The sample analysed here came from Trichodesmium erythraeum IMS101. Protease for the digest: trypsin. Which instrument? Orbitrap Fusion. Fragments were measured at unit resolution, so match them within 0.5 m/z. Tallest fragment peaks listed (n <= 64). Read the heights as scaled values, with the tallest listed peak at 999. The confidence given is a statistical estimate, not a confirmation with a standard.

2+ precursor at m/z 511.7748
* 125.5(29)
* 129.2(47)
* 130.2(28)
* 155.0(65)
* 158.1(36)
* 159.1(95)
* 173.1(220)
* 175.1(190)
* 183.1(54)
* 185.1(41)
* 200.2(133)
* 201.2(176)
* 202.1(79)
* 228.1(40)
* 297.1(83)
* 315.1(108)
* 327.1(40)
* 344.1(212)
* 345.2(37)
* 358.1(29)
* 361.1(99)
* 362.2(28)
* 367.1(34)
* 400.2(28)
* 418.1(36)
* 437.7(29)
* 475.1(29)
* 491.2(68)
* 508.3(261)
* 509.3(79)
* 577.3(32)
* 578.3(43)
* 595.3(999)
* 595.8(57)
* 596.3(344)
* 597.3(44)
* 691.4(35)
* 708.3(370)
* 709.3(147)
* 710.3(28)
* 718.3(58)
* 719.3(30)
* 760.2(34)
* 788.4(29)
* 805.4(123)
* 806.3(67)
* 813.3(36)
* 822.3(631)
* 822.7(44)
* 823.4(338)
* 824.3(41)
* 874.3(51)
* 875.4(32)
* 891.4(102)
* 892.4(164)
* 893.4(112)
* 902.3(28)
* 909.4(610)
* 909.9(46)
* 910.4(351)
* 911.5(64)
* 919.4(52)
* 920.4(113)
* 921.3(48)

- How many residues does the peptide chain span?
  The peptide has 8 residues.

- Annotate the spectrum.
  y4 = 595.3; y6 = 822.3; y7 = 909.4; y5 = 708.3; y3 = 508.3; a2 = 173.1; y2-NH3 = 344.1; y1 = 175.1; b2 = 201.2; y7-NH3 = 892.4; y5 13C = 709.3; y6-NH3 = 805.4; y7-NH3 13C = 893.4; b3 = 315.1; y7-H2O = 891.4; y2 = 361.1; imm W = 159.1; b3-H2O = 297.1; y3 13C = 509.3; y3-NH3 = 491.2; y6-NH3 13C = 806.3; b2-H2O = 183.1; y4-NH3 = 578.3; y1-NH3 = 158.1; y5-NH3 = 691.4; y4-H2O = 577.3; y2 13C = 362.2; a4 = 400.2

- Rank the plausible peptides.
  LSNLSFWR
Reliability: 99%
Close rivals: n/a